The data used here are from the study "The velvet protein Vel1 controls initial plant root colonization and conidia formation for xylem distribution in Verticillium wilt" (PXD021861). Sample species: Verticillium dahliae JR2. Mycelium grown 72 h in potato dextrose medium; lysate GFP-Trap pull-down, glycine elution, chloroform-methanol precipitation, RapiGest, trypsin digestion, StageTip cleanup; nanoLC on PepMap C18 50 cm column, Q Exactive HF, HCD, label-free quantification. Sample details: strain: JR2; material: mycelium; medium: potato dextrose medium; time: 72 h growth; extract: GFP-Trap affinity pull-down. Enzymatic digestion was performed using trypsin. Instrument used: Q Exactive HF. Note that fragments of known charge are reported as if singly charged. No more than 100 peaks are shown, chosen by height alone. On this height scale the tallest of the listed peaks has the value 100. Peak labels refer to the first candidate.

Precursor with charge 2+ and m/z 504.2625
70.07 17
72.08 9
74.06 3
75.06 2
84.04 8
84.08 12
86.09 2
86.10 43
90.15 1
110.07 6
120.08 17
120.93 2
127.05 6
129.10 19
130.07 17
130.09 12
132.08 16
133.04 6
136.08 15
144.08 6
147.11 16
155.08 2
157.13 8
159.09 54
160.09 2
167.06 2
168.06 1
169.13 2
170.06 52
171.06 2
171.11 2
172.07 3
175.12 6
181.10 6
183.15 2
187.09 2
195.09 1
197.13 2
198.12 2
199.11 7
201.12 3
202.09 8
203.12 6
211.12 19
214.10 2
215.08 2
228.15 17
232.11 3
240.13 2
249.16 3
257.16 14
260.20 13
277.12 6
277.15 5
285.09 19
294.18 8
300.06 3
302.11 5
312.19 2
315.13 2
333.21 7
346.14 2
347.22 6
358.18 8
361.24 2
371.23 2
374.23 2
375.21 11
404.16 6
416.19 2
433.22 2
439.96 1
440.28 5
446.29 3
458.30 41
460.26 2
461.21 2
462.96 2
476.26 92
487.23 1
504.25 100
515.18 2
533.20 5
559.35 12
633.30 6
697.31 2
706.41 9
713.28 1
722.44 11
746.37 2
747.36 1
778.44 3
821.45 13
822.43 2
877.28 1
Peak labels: 147.11 = y1, 260.20 = y2, 361.24 = y3, 458.30 = y4, 559.35 = y5, 706.41 = y6, 821.45 = y7, 302.11 = b2, 129.10 = y1-H2O, 130.09 = y1-NH3, 440.28 = y4-H2O, 294.18 = internal-PTL-H2O, 312.19 = internal-PTL, 70.07 = immonium P, 74.06 = immonium T, 84.08 = immonium K-NH3, 86.10 = immonium L/I, 120.08 = immonium F, 159.09 = immonium W, 160.09 = immonium W isotope
ID: WDFTPTLK [0.99]
Modified residues: none; Share of listed intensity explained: 34%; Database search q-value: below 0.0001; Observed mass: 1006.510 Da; Order taken from the database: none